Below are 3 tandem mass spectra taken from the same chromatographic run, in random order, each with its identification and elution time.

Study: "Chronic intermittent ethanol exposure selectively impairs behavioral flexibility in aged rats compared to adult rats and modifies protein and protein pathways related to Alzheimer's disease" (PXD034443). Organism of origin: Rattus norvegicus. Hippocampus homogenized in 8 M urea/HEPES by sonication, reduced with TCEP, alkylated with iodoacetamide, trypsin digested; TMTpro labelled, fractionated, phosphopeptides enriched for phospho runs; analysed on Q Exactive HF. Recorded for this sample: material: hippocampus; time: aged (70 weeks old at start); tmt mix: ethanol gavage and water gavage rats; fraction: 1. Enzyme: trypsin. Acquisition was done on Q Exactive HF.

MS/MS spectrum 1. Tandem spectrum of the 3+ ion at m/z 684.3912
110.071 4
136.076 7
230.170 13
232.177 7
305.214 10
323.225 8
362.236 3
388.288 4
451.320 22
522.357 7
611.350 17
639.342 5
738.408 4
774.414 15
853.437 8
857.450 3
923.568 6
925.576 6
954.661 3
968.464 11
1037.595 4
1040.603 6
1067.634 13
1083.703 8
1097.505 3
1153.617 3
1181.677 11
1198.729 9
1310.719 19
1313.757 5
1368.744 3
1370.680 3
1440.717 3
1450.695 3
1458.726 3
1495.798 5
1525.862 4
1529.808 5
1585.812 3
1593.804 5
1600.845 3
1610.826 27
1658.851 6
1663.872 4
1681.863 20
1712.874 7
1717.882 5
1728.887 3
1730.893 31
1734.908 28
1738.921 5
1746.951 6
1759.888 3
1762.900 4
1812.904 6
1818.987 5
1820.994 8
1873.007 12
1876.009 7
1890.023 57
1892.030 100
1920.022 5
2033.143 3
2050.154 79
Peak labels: 136.076: Y immonium | 305.214: whole tag | 362.236: b1 | 451.320: y1 | 522.357: y2 | 611.350: a3 | 639.342: b3 | 738.408: b4 | 853.437: b5 | 954.661: y3 | 968.464: b6 | 1083.703: y4 | 1097.505: b7 | 1198.729: y5 | 1313.757: y6 | 1529.808: b8 | 1600.845: b9
Rank 1: [+304.2071]-GYNVN[+0.9840]DEK[+304.2071]AK[+304.2071]
Match probability: 99%
Retention time: 38.8 min

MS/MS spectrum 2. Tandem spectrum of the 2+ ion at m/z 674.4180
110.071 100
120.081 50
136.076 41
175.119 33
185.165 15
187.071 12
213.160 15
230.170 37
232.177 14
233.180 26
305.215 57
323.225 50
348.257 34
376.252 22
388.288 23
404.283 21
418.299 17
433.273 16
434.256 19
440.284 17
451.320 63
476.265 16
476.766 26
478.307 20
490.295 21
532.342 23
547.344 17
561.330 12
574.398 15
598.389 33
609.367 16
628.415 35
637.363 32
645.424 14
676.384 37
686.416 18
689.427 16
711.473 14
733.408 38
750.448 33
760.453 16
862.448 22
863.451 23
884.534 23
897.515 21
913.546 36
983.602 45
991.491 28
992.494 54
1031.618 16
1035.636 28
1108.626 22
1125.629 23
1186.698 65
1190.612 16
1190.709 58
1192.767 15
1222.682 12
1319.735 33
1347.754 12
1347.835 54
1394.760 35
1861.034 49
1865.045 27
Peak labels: 120.081: F immonium | 305.215: whole tag | 348.257: a1 | 376.252: b1 | 433.273: b2 | 451.320: y1 | 490.295: b3 | 598.389: y2 | 609.367: a4 | 637.363: b4 | 711.473: y3 | 750.448: b5 | 897.515: b6 | 1347.835: precursor
Rank 1: [+304.2071]-AGGFLFK[+304.2071]
Match probability: 99%
Retention time: 74.1 min

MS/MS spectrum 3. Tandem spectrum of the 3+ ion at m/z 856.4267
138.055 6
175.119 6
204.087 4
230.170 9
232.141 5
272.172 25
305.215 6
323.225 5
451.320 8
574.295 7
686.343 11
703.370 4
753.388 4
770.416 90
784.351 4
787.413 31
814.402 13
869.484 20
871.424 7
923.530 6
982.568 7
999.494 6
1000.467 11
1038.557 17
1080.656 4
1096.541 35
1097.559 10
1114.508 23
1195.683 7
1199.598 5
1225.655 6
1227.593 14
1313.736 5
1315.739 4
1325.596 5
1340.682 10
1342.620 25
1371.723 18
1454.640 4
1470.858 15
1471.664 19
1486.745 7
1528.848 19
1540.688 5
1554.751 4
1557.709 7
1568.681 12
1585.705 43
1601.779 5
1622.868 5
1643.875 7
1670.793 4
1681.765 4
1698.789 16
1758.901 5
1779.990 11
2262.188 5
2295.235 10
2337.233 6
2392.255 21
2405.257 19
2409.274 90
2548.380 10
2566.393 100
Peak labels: 175.119: y1 | 232.141: y2 | 305.215: whole tag | 574.295: y6 | 686.343: b3 | 753.388: y8-17 | 770.416: y8 | 784.351: b11-18^2 | 814.402: b4 | 869.484: y9 | 871.424: b5 | 982.568: y10 | 1000.467: b6 | 1114.508: b7 | 1199.598: a8 | 1225.655: y12 | 1227.593: b8 | 1325.596: b9-17 | 1340.682: y13 | 1342.620: b9 | 1454.640: b10-17 | 1471.664: b10 | 1557.709: a11 | 1568.681: b11-17 | 1585.705: b11 | 1670.793: a12 | 1681.765: b12-17 | 1698.789: b12
Rank 1: [+304.2071]-EDHQGENLDENLVPVAAAEGR
Match probability: 99%
Retention time: 56.7 min